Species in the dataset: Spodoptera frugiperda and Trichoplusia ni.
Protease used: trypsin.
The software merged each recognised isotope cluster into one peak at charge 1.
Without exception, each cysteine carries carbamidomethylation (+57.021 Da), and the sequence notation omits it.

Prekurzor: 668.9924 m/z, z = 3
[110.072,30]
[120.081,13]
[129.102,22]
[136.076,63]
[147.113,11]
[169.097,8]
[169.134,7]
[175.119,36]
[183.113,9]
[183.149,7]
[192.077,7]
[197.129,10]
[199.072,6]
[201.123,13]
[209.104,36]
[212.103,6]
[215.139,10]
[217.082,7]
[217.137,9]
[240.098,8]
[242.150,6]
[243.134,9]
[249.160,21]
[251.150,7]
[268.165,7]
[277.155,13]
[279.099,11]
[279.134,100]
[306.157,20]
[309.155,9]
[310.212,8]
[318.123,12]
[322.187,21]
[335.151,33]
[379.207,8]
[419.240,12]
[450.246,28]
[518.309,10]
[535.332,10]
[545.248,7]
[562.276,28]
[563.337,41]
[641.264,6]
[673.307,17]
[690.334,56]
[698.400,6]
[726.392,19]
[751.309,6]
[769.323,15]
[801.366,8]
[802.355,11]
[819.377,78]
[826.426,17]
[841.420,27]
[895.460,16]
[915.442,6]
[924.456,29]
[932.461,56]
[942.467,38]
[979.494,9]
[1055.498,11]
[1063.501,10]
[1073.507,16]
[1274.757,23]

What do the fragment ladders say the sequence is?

The precursor has m/z 668.9924 and charge 3+, which gives a neutral mass of 2003.955 Da.

From the C-terminus, the y series, with water plus one proton (19.018) as its origin:
y1 175.119: +156.101 = R
y2 335.151: +160.032 = C(+57.02)
y4 562.276: +227.125 = perhaps A + R, or L/I + N, or Q + V (order unknown)
y5 690.334: +128.058 = Q
y6 819.377: +129.043 = E
y7 932.461: +113.084 = L/I
y8 1063.501: +131.040 = M
From the last y ion to the intact peptide (MH+): 941.46 = unidentified residues

b series, read from the N-terminus, starting from a proton (1.007):
b2 209.104: +208.097 = perhaps A + H (order unknown)
b3 322.187: +113.083 = L/I
b4 379.207: +57.020 = G
b5 450.246: +71.039 = A
b7 726.392: +276.146 = perhaps L/I + Y (order unknown)
b8 841.420: +115.028 = D
b9 942.467: +101.047 = T
b10 1073.507: +131.040 = M

From these steps alone: <208.097>LGA<276.146>DTMLEQ<227.125>CR. L is written for L/I.

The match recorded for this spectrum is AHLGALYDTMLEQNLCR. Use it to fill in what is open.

208.097: AH, 208.096 by calculation
276.146: LY, 276.147 by calculation
227.125: NL, 227.127 by calculation
Peptide mass: 2003.956 Da (calculated).

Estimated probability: 99%
Annotation: imm. H at 110.072, imm. Y at 136.076, y1 at 175.119, internal DT-18 at 199.072, b2 at 209.104, internal LE-28 at 215.139, internal DT at 217.082, internal LGA at 242.150, internal LE at 243.134, internal LY-28 at 249.160, internal HL at 251.150, internal LY at 277.155, internal YD at 279.099, y2-17 at 318.123, b3 at 322.187, y2 at 335.151, b4 at 379.207, b5 at 450.246, y4-17 at 545.248, y4 at 562.276, y5-17 at 673.307, y5 at 690.334, a7 at 698.400, b7 at 726.392, y6-18 at 801.366, y6-17 at 802.355, y6 at 819.377, b8 at 841.420, y7-17 at 915.442, b9-18 at 924.456, y7 at 932.461, b9 at 942.467, b10-18 at 1055.498, y8 at 1063.501, b10 at 1073.507